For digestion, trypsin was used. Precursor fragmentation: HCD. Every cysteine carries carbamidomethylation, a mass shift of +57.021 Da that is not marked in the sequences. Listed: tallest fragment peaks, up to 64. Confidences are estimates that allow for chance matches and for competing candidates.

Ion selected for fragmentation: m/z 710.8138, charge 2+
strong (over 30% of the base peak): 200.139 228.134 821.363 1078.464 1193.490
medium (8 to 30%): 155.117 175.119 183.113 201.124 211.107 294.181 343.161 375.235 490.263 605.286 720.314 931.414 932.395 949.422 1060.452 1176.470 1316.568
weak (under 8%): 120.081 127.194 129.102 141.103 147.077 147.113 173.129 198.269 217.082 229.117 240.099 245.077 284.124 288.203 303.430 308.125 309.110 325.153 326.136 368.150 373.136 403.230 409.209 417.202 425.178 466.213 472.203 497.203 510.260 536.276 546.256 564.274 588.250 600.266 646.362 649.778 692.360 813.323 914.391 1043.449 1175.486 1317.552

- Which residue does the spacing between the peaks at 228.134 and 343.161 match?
  Gap 115.027: aspartate (D), residue mass 115.027.

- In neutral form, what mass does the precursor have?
  It comes to 1419.613 Da, via (m/z − 1.00728) × 2.

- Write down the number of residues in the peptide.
  12 residues in total.

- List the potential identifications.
  NLDEQTDDDSLR
Certainty: 99%

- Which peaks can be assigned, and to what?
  {"y1": 175.119, "y2": 288.203, "y3": 375.235, "y4": 490.263, "y5": 605.286, "y6": 720.314, "y7": 821.363, "y8": 949.422, "y9": 1078.464, "y10": 1193.490, "b2": 228.134, "b3": 343.161, "b4": 472.203, "b5": 600.266, "y8-H2O": 931.414, "y8-NH3": 932.395, "y8-H2O++": 466.213, "y9-H2O": 1060.452, "y10-H2O": 1175.486, "y10-NH3": 1176.470, "b2-NH3": 211.107, "b3-H2O": 325.153, "b3-NH3": 326.136, "a2": 200.139, "int SL-CO": 173.129, "int SL-H2O": 183.113, "int SL": 201.124, "int TD": 217.082, "int LD": 229.117, "int DE": 245.077, "int DEQ": 373.136}

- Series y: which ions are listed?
  y1, y2, y3, y4, y5, y6, y7, y8, y9 and y10.